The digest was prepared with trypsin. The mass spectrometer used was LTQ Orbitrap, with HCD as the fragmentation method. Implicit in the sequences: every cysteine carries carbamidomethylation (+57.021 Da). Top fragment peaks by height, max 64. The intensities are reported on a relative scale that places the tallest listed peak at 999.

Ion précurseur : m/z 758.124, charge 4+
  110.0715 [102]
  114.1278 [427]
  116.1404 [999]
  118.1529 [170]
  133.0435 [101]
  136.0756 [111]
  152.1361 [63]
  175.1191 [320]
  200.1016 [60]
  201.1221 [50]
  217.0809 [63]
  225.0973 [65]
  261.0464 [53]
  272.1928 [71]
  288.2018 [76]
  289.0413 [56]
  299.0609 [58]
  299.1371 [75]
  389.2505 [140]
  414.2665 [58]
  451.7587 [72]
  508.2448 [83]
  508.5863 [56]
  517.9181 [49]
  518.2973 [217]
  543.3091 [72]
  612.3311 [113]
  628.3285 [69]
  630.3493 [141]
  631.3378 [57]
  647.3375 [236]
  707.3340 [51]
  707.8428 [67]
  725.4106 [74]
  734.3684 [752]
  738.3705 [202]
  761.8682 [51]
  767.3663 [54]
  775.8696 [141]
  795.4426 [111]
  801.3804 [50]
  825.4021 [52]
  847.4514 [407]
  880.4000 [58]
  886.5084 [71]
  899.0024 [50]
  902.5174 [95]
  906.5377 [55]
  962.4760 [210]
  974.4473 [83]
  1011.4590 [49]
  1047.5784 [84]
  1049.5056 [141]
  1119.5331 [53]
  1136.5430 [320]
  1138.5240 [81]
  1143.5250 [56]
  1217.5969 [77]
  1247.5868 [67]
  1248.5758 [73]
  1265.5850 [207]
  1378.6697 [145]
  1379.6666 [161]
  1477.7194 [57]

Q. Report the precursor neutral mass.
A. Take the m/z, subtract 1.00728, multiply what remains by 4, and you get 3028.467 Da.

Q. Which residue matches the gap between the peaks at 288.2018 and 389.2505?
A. That is a gap of 101.0487, so it matches threonine (T) (residue mass 101.0477).

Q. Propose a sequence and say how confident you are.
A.
  [Dimethyl:2H(4)]-LQAAESLCSAQHSHVIESSDLSEETIR, probability 0.90

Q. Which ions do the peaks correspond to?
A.
110.0715,H immonium
118.1529,a1
133.0435,C(cam) immonium
175.1191,y1
200.1016,internal-QA
201.1221,internal-SL
217.0809,internal-ES
225.0973,internal-HS
288.2018,y2
389.2505,y3
518.2973,y4
647.3375,y5
734.3684,y6
847.4514,y7
962.4760,y8
1049.5056,y9
1136.5430,y10
1265.5850,y11
1378.6697,y12
1379.6666,y12 isotope

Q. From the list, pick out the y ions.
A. y1, y2, y3, y4, y5, y6, y7, y8, y9, y10, y11 and y12.

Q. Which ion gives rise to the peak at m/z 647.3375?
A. The m/z 647.3375 peak is y5, meaning the last 5 residues (EETIR), charge 1+.

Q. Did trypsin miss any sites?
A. It has none.

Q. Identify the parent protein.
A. CAP-Gly domain-containing linker protein 2 (Clip2, Q9Z0H8), residues 795 to 821; it is shared, with other genes numbering 1.